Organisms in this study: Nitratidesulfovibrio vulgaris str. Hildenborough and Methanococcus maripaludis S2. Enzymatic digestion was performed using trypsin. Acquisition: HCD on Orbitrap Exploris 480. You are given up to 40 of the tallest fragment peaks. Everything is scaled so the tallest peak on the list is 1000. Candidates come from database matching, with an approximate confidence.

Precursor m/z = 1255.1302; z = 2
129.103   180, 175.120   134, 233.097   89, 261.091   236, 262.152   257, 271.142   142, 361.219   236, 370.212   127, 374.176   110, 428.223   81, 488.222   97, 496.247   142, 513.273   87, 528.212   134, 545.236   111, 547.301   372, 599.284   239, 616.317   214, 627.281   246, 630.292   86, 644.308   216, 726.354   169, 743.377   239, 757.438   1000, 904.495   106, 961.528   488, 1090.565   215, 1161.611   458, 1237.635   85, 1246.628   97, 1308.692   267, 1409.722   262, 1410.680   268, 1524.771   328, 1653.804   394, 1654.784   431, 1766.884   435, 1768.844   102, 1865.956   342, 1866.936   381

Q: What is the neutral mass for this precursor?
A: 2508.246 Da, where the mass equals 2 times (m/z − 1.00728).

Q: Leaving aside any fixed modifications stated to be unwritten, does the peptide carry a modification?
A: None to report.

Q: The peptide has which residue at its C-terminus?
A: R, arginine.

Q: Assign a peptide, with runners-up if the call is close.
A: MELNGVVIEDTFAEGFPIWVSR [99%]

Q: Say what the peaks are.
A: 175.120 y1, 233.097 a2, 261.091 b2, 262.152 y2, 271.142 internal-NGV, 361.219 y3, 370.212 internal-NGVV, 374.176 b3, 488.222 b4, 528.212 b5-NH3, 545.236 b5, 547.301 y4, 616.317 a6, 627.281 b6-NH3, 644.308 b6, 726.354 b7-NH3, 743.377 b7, 757.438 y6, 904.495 y7, 961.528 y8, 1090.565 y9, 1161.611 y10, 1246.628 p-NH3++, 1308.692 y11, 1409.722 y12, 1524.771 y13, 1653.804 y14, 1766.884 y15, 1865.956 y16